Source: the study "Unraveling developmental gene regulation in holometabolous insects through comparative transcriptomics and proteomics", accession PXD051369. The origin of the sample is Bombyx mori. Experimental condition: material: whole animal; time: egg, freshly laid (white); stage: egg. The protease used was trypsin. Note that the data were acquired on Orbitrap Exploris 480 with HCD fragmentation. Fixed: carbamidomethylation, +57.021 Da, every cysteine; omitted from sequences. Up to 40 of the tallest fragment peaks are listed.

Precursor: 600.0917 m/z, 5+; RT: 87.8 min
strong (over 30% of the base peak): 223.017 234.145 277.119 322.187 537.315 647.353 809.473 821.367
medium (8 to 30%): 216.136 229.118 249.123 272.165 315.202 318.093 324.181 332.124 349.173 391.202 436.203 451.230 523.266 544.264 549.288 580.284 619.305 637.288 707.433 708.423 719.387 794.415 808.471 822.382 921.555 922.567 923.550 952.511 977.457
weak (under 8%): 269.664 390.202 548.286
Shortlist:
#1 SDDIKFDVGVVENTHFYSSHAVISN(deam)SK (fairly confident, 90%)
Mods: deamidation on N25; Calculated monoisotopic mass: 2995.4199 Da; Mass error: +0.7 ppm; Backbone bonds with an ion: 8 of 26; Measured neutral mass: 2995.422 Da
Fragment matches: 234.145 (y2), 349.173 (y3), 436.203 (y4), 549.288 (y5), 719.387 (y7), 318.093 (b3), 821.367 (b7), 977.457 (b9), 216.136 (y2-H2O)